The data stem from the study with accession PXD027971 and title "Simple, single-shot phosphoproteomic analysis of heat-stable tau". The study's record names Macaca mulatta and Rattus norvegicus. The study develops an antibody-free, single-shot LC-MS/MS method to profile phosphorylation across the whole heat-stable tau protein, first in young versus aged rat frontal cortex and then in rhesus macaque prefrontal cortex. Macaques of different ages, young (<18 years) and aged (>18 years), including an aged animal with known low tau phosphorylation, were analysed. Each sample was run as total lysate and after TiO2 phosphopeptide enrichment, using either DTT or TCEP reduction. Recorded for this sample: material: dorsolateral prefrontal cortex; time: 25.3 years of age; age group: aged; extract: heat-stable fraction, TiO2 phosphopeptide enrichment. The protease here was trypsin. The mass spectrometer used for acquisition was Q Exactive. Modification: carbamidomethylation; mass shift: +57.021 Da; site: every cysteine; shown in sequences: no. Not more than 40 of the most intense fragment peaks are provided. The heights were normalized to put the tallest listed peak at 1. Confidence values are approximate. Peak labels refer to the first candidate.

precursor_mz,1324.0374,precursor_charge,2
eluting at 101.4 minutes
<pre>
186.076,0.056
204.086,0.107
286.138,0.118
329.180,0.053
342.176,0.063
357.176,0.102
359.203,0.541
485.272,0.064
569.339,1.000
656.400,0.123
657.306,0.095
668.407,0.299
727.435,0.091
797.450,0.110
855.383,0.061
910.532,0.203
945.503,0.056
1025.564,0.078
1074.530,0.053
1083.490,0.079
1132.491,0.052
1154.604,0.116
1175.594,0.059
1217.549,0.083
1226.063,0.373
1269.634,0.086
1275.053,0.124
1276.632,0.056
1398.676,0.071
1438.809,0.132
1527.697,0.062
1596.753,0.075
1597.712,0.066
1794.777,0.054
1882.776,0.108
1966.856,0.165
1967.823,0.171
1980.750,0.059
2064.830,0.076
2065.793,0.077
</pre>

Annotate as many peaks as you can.
b3 at 286.138 | a4 at 329.180 | y3-17 at 342.176 | b4 at 357.176 | y3 at 359.203 | b5 at 485.272 | y5 at 569.339 | y6 at 668.407 | y7 at 797.450 | b9-98 at 855.383 | y8 at 910.532 | y9 at 1025.564 | y20-98(2+) at 1132.491 | y10 at 1154.604 | y11 at 1269.634 | parent-98(2+) at 1275.053 | y12 at 1398.676 | b18-98 at 1980.750 | y18-98 at 2064.830

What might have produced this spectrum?
VADAKGDS[Phospho]ES[Phospho]EEDEDLEVPIPSR
Probability correct: 99%
Next best: -

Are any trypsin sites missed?
No cut occurred after K5, so the count is 1.

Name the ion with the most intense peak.
The ion at m/z 569.339 is y5, corresponding to the last 5 residues (PIPSR), charge 1+.

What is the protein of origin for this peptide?
cAMP-dependent protein kinase type II-alpha regulatory subunit (PRKAR2A, F7HAK5, Macaca mulatta), residues 71 to 93 (shared; other genes: 1).